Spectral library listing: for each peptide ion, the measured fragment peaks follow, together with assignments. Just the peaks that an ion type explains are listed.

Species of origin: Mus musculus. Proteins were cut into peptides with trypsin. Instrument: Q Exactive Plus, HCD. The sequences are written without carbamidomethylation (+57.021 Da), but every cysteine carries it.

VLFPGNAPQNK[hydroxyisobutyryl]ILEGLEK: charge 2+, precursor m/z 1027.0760
mz=120.0810 int=552 "imm. F"
mz=129.1022 int=126 "y1-H2O"
mz=130.0861 int=96 "y1-NH3"
mz=147.1133 int=156 "y1"
mz=185.1653 int=634 "a2"
mz=213.1600 int=720 "b2"
mz=258.1447 int=216 "y2-H2O"
mz=269.1251 int=875 "PGN internal"
mz=276.1565 int=209 "y2"
mz=300.1576 int=78 "LEG internal"
mz=340.1622 int=798 "PQN internal"
mz=416.1967 int=76 "FPGN internal"
mz=446.2636 int=427 "y4"
mz=554.2943 int=312 "PQNK[hydroxyisobutyryl] internal"
mz=575.3040 int=259 "y5"
mz=667.3783 int=275 "PQNK[hydroxyisobutyryl]I internal"
mz=677.8850 int=223 "y11++"
mz=688.3913 int=410 "y6"
mz=780.4604 int=119 "PQNK[hydroxyisobutyryl]IL internal"
mz=801.4761 int=243 "y7"
mz=838.9491 int=97 "y15-NH3++"
mz=1015.6109 int=117 "y8"
mz=1129.6569 int=235 "y9"
mz=1354.7633 int=999 "y11"
mz=1425.7925 int=118 "y12"
mz=1693.9257 int=135 "y15"
Probability correct: 90%

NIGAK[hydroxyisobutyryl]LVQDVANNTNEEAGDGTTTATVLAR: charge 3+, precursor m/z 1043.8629
mz=129.0655 int=81 "GA internal"
mz=175.1192 int=253 "y1"
mz=198.0869 int=78 "NT-H2O internal"
mz=200.1398 int=471 "a2"
mz=216.0989 int=123 "NT internal"
mz=228.1348 int=487 "b2"
mz=229.0930 int=110 "NN internal"
mz=244.0933 int=264 "QD internal"
mz=246.1569 int=251 "y2"
mz=268.1306 int=91 "b3-NH3"
mz=285.1560 int=248 "b3"
mz=300.1294 int=74 "ANN internal"
mz=343.1995 int=426 "GAK[hydroxyisobutyryl] internal"
mz=356.1964 int=170 "b4"
mz=359.2411 int=446 "y3"
mz=373.1352 int=79 "NEE internal"
mz=456.2845 int=169 "IGAK[hydroxyisobutyryl] internal"
mz=458.3098 int=135 "y4"
mz=553.3013 int=176 "y11++"
mz=559.3576 int=299 "y5"
mz=570.3290 int=292 "b5"
mz=630.3981 int=286 "y6"
mz=666.3806 int=178 "b6-NH3"
mz=683.4125 int=229 "b6"
mz=731.4388 int=347 "y7"
mz=765.4557 int=169 "b7-NH3"
mz=782.4852 int=156 "b7"
mz=832.4968 int=460 "y8"
mz=910.5393 int=85 "b8"
mz=933.5424 int=233 "y9"
mz=990.5584 int=911 "y10"
mz=1025.5724 int=159 "b9"
mz=1105.5769 int=286 "y11"
mz=1144.5969 int=113 "y12-H2O"
mz=1162.6134 int=999 "y12"
mz=1233.6451 int=615 "y13"
mz=1344.6685 int=70 "y14-H2O"
mz=1362.6888 int=282 "y14"
mz=1605.8008 int=95 "y16"
Probability correct: 90%

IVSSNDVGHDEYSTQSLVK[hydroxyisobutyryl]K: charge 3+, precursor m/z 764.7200
mz=101.0708 int=31 "imm. Q"
mz=110.0710 int=74 "imm. H"
mz=129.1023 int=64 "y1-H2O"
mz=130.0863 int=66 "y1-NH3"
mz=136.0758 int=66 "imm. Y"
mz=147.1133 int=109 "y1"
mz=185.1654 int=999 "a2"
mz=195.0880 int=41 "GH internal"
mz=213.1607 int=316 "b2"
mz=300.1930 int=33 "b3"
mz=310.1159 int=34 "GHD internal"
mz=314.2094 int=45 "VK[hydroxyisobutyryl] internal"
mz=343.2358 int=57 "y2-H2O"
mz=361.2456 int=527 "y2"
mz=460.3155 int=149 "y3"
mz=573.4059 int=54 "y4"
mz=660.4276 int=116 "y5"
mz=760.8922 int=44 "y12++"
mz=789.4001 int=51 "y13++"
mz=838.9349 int=45 "y14++"
mz=889.5467 int=60 "y7"
mz=976.5836 int=72 "y8"
mz=996.9764 int=37 "y17++"
mz=1031.9999 int=34 "y18-NH3++"
mz=1040.4979 int=160 "y18++"
mz=1090.0472 int=42 "y19++"
mz=1139.6427 int=39 "y9"
mz=1268.6915 int=43 "y10"
mz=1383.7087 int=61 "y11"
mz=1577.7920 int=40 "y13"
mz=1578.8044 int=66 "y13 isotope"
mz=1719.7559 int=31 "b16"
Probability correct: 90%